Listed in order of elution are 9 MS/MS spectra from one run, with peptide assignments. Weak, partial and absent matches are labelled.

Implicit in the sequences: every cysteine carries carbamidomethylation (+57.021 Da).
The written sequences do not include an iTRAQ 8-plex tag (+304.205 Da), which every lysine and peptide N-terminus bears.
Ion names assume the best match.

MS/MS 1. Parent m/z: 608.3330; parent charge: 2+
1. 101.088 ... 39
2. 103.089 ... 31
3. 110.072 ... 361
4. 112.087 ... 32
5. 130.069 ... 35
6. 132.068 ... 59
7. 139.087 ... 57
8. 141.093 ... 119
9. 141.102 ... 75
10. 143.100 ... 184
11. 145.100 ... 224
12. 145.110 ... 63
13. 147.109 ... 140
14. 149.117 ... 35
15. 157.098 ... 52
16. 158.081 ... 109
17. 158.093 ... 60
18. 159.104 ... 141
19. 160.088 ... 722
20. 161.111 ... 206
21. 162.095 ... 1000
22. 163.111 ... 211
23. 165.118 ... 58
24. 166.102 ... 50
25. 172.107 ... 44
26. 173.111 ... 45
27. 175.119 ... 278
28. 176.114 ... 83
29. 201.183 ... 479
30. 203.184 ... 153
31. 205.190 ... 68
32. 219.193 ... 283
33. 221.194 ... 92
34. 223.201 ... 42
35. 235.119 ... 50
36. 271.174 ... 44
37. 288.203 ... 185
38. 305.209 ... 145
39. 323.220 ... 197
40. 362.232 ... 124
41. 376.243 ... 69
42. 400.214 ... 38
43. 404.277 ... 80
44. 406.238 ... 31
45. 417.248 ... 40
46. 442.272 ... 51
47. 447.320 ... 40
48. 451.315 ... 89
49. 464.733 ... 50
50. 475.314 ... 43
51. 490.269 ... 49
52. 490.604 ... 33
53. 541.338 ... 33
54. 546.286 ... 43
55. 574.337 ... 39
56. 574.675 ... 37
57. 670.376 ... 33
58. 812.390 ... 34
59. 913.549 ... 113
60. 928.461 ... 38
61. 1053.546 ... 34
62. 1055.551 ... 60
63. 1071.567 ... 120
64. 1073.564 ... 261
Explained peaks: 175.119 [y(1)], 288.203 [y(2)], 417.248 [y(3)], 546.286 [y(4)], 812.390 [y(6)], 404.277 [b(1)], 541.338 [b(2)], 670.376 [b(3)], 400.214 [b(4) 2+], 928.461 [b(5)], 464.733 [b(5) 2+], 158.093 [y(1)-NH3], 271.174 [y(2)-NH3], 110.072 [immonium H], 112.087 [immonium R-NH3], 305.209 [intact tag]
Possible identities:
1) VHEEEIR (98%)
Order taken from the database: none

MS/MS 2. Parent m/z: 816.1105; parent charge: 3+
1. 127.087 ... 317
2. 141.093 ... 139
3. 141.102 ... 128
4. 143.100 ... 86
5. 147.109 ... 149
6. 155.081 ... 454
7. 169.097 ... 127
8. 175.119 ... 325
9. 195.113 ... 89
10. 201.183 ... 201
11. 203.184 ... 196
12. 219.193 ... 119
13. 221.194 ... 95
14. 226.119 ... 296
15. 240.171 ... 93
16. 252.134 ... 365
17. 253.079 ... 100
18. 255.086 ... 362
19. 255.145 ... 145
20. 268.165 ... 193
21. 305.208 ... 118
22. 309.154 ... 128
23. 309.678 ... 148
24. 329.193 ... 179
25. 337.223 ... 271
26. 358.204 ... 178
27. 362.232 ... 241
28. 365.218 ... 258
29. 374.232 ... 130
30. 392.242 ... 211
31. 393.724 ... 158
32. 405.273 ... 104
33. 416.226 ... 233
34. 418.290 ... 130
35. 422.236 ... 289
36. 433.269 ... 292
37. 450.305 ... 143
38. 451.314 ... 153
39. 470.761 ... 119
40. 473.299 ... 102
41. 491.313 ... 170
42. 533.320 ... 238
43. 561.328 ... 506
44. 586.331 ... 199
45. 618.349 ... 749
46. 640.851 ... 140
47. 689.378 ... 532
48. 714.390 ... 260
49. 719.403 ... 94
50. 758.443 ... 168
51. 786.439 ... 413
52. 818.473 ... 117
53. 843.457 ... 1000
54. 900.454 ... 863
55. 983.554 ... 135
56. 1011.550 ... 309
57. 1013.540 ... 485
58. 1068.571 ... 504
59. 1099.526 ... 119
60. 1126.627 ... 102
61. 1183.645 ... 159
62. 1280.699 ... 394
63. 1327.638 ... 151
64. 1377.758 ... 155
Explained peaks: 175.119 [y(1)], 329.193 [y(3)], 416.226 [y(4)], 586.331 [y(6)], 714.390 [y(7)], 900.454 [y(9)], 1013.540 [y(10)], 1126.627 [y(11)], 1183.645 [y(12)], 1280.699 [y(13)], 640.851 [y(13) 2+], 1377.758 [y(14)], 689.378 [y(14) 2+], 362.232 [b(1)], 433.269 [b(2)], 561.328 [b(3)], 618.349 [b(4)], 786.439 [b(6)], 843.457 [b(7)], 1011.550 [b(9)], 1068.571 [b(10)], 255.145 [y(2)-NH3], 405.273 [a(2)], 758.443 [a(6)], 983.554 [a(9)], 127.087 [int. GP-CO], 141.102 [int. PA-CO], 155.081 [int. GP], 169.097 [int. PA], 195.113 [int. PP], 226.119 [int. GPA], 252.134 [int. GPP], 268.165 [int. PGL], 309.154 [int. GPPG], 365.218 [int. PPGL]
Possible identities:
1) GAQGPAGPAGPPGLIGEQGISGPR at M+1 (99%)
Order taken from the database: P5-A6, P8-A9, G16-E17, G19-I20, G22-P23

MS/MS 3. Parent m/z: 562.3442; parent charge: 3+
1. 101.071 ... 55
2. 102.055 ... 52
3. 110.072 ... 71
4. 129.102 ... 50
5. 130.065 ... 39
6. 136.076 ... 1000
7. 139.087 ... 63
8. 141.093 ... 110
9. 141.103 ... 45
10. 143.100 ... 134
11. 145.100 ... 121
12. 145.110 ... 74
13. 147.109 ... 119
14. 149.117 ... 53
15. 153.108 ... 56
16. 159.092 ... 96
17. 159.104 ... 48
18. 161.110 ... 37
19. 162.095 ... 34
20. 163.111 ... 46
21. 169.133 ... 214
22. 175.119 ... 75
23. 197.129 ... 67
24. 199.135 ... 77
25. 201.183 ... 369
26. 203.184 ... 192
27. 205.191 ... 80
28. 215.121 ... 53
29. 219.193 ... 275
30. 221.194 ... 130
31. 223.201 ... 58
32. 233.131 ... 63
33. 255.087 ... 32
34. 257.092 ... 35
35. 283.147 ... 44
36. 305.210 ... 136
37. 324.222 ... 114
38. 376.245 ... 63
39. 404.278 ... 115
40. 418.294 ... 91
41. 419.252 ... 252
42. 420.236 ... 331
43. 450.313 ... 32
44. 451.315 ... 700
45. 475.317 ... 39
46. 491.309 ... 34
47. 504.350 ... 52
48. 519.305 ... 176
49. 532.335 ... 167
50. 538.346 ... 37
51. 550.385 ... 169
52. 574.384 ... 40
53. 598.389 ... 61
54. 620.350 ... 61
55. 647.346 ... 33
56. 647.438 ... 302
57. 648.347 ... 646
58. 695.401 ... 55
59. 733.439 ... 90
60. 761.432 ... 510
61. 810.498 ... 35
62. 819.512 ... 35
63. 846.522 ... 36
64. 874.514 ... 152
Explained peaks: 451.315 [y(1)], 550.385 [y(2)], 647.438 [y(3)], 324.222 [y(3) 2+], 810.498 [y(4)], 420.236 [b(1)], 519.305 [b(2)], 648.347 [b(3)], 761.432 [b(4)], 874.514 [b(5)], 491.309 [a(2)], 620.350 [a(3)], 733.439 [a(4)], 846.522 [a(5)], 169.133 [int. PV-CO], 197.129 [int. PV], 102.055 [immonium E], 136.076 [immonium Y], 305.210 [intact tag]
Possible identities:
1) DVELLYPVK at M+1 (99%)
Order taken from the database: none

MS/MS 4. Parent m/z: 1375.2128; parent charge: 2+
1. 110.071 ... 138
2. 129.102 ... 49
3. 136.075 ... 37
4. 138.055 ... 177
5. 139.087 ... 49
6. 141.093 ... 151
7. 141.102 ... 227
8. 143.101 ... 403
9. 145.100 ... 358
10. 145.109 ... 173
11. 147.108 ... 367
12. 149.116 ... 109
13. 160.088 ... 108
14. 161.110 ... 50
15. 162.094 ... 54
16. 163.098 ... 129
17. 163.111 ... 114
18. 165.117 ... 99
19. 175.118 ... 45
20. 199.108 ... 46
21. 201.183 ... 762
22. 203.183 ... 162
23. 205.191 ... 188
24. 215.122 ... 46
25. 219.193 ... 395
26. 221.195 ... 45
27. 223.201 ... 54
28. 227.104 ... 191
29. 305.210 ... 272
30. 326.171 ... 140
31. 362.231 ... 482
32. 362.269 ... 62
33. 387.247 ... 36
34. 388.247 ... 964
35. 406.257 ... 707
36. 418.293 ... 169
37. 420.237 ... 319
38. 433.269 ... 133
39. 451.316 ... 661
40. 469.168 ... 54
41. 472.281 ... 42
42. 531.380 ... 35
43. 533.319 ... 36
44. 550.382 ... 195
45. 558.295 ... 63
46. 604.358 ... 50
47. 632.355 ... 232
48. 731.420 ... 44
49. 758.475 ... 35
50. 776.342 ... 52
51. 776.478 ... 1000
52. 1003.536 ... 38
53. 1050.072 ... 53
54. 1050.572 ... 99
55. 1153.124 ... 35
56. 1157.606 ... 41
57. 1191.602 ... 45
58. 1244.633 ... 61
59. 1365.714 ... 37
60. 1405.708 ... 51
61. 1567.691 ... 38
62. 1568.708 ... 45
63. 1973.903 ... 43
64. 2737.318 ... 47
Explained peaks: 451.316 [y(1)], 550.382 [y(2)], 776.478 [y(4)], 1157.606 [y(7)], 1244.633 [y(8)], 406.257 [b(1)], 632.355 [b(3)], 731.420 [b(4)], 758.475 [y(4)-H2O], 604.358 [a(3)], 1365.714 [precursor-NH3 2+], 326.171 [int. PEV], 469.168 [int. SHED], 110.071 [immonium H], 305.210 [intact tag]
Possible identities:
1) TPEVTCVVVDVSHEDPEVK at M+2 (80%)

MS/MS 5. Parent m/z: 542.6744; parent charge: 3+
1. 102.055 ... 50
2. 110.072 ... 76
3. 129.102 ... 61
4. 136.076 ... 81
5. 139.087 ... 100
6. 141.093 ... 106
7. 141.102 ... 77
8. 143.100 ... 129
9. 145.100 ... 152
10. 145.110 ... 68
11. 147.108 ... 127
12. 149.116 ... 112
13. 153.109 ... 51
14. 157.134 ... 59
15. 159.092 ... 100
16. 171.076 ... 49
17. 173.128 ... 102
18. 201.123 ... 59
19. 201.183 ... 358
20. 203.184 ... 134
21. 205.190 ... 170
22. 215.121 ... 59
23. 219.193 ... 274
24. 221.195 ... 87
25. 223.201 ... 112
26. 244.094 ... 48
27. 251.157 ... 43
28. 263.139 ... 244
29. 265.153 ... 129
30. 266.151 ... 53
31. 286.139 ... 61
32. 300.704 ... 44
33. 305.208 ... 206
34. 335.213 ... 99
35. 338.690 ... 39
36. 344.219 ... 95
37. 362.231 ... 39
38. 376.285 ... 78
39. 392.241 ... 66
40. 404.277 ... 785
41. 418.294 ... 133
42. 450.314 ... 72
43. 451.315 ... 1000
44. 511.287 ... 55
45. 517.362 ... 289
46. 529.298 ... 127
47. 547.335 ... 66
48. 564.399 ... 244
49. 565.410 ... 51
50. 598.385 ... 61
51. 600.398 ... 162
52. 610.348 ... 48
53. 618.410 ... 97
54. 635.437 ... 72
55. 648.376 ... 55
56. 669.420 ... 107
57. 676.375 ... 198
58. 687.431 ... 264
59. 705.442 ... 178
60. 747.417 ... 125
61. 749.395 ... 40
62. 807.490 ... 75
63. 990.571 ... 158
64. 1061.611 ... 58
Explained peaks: 451.315 [y(1)], 564.399 [y(2)], 635.437 [y(3)], 807.490 [y(5)], 404.277 [b(1)], 517.362 [b(2)], 618.410 [b(3)], 705.442 [b(4)], 990.571 [b(7)], 1061.611 [b(8)], 600.398 [b(3)-H2O], 687.431 [b(4)-H2O], 376.285 [a(1)], 173.128 [int. SL-CO], 201.123 [int. SL], 244.094 [int. GDA], 286.139 [int. LGD], 305.208 [intact tag]
Possible identities:
1) VLTSLGDAIK at M+1 (99%)
Order taken from the database: G6-D7

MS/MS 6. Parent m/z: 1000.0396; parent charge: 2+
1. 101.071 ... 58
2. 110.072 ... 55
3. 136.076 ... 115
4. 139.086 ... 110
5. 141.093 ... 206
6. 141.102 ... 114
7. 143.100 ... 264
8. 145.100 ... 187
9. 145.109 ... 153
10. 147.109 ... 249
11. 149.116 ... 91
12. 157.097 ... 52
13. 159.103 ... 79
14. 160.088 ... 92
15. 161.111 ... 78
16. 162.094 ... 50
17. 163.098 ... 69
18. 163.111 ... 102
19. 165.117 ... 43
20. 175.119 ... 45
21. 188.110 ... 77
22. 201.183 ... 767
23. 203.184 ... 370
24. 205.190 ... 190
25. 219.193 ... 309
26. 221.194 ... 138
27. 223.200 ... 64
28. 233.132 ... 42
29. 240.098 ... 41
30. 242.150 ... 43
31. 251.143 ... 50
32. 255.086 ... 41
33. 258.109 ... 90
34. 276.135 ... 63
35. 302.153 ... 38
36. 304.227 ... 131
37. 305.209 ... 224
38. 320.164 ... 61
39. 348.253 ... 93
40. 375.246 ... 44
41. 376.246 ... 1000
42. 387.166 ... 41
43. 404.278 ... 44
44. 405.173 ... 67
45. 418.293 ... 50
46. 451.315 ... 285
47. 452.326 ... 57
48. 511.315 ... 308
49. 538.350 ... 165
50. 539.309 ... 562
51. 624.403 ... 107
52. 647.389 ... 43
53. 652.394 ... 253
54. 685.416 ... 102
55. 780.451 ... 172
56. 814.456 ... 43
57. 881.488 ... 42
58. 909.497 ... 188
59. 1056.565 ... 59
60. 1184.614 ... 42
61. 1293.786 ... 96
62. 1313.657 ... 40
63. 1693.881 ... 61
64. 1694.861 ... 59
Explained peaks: 451.315 [y(1)], 538.350 [y(2)], 685.416 [y(3)], 814.456 [y(4)], 376.246 [b(1)], 539.309 [b(2)], 652.394 [b(3)], 780.451 [b(4)], 909.497 [b(5)], 1056.565 [b(6)], 1184.614 [b(7)], 1313.657 [b(8)], 348.253 [a(1)], 511.315 [a(2)], 624.403 [a(3)], 387.166 [int. QEF-H2O], 405.173 [int. QEF], 101.071 [immonium Q], 136.076 [immonium Y], 305.209 [intact tag]
Possible identities:
1) AYIQEFQEFSK at M+1 (99%)
Order taken from the database: none

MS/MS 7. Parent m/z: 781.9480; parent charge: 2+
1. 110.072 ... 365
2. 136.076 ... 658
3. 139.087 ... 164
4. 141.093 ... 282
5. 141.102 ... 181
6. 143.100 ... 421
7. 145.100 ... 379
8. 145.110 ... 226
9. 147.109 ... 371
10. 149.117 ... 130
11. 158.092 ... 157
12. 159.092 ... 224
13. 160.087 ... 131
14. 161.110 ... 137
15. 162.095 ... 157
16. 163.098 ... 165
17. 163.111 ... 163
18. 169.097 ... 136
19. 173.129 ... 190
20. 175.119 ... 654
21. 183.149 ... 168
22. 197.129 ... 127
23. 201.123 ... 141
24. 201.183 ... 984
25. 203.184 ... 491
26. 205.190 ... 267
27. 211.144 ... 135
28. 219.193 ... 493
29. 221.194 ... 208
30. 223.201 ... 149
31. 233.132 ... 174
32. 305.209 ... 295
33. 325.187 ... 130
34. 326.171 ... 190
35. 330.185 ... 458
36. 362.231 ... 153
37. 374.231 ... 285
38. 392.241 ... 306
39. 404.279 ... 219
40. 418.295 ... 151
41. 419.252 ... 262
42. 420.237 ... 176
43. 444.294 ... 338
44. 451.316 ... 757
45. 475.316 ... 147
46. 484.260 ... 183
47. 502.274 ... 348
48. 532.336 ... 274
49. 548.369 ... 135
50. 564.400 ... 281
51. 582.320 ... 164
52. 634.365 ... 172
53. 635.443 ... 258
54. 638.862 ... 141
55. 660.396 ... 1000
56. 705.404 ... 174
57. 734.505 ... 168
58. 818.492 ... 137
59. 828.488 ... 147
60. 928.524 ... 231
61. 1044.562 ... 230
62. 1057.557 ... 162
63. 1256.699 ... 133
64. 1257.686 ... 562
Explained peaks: 175.119 [y(1)], 502.274 [y(5)], 928.524 [y(9)], 1057.557 [y(10)], 392.241 [b(1)], 634.365 [b(3)], 705.404 [b(4)], 818.492 [b(5)], 158.092 [y(1)-NH3], 420.237 [y(8)-H2O 2+]
Possible identities:
1) SIEALLEAGQAR at M+1 (85%)
Order taken from the database: L6-E7, A8-A11

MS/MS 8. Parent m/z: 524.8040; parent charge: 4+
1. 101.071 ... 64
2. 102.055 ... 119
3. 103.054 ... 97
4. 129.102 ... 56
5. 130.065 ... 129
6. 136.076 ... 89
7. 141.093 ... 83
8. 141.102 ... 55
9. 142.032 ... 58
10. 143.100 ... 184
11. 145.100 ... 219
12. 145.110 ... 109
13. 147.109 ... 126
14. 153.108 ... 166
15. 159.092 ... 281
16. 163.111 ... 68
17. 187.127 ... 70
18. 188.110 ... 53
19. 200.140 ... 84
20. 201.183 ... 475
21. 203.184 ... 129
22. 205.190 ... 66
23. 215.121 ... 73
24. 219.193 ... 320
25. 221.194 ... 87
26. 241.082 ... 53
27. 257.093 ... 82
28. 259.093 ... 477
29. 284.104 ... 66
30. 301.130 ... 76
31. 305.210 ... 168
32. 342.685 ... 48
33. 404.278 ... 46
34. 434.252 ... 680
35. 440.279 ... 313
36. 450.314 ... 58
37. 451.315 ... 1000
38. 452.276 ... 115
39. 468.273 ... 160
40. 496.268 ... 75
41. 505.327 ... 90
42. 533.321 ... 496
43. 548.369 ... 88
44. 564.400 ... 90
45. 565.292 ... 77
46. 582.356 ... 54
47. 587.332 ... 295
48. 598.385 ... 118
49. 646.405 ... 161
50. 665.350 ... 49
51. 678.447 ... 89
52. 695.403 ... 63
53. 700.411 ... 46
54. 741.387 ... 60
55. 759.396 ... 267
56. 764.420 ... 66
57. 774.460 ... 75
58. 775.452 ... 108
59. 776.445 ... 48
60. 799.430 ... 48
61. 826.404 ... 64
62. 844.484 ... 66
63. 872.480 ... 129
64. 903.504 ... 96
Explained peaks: 451.315 [y(1)], 564.400 [y(2)], 678.447 [y(3)], 434.252 [b(1)], 533.321 [b(2)], 646.405 [b(3)], 774.460 [b(4)], 903.504 [b(5)], 505.327 [a(2)], 101.071 [immonium Q], 102.055 [immonium E], 159.092 [immonium W], 305.210 [intact tag]
Possible identities:
1) EVIQEWNLTNIK at M+1 (95%)
Order taken from the database: W6-T9

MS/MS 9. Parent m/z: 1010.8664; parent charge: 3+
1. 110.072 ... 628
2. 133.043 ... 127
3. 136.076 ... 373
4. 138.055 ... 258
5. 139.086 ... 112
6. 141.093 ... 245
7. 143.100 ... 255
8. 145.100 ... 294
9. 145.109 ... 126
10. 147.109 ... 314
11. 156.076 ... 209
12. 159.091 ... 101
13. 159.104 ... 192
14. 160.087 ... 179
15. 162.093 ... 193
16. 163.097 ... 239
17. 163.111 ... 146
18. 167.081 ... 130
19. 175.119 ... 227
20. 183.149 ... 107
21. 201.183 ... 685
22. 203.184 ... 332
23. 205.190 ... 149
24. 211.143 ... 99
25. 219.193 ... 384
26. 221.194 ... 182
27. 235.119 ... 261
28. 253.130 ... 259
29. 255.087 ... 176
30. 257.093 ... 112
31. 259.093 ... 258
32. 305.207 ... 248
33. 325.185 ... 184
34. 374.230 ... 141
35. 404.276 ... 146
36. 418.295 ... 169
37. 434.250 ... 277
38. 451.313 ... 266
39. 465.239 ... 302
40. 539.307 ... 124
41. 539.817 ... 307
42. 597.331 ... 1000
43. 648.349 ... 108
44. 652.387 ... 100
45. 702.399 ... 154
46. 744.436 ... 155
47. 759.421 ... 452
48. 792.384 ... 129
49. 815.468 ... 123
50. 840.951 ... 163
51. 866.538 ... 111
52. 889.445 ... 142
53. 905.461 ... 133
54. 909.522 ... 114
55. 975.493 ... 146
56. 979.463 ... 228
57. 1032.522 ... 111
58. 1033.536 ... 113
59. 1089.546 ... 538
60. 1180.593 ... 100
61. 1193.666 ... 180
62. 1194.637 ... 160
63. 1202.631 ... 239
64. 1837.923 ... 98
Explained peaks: 175.119 [y(1)], 744.436 [y(8)], 815.468 [y(9)], 975.493 [y(10)], 1032.522 [y(11)], 1089.546 [y(12)], 1202.631 [y(13)], 434.250 [b(1)], 866.538 [b(2)], 539.817 [b(4) 2+], 1193.666 [b(5)], 597.331 [b(5) 2+], 702.399 [b(7) 2+], 759.421 [b(8) 2+], 840.951 [b(9) 2+], 325.185 [int. PLN], 133.043 [immonium C(cam)], 136.076 [immonium Y]
Possible identities:
1) EKPDDPLNYFLGGCAGGLTLGAR at M+1 (99%)
Order taken from the database: P3-D4, P6-L7, G16-A22

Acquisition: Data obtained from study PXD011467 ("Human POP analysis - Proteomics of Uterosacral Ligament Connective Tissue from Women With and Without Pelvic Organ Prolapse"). Sample from Homo sapiens. The enzyme used for digestion was trypsin. Instrument of acquisition: Q Exactive.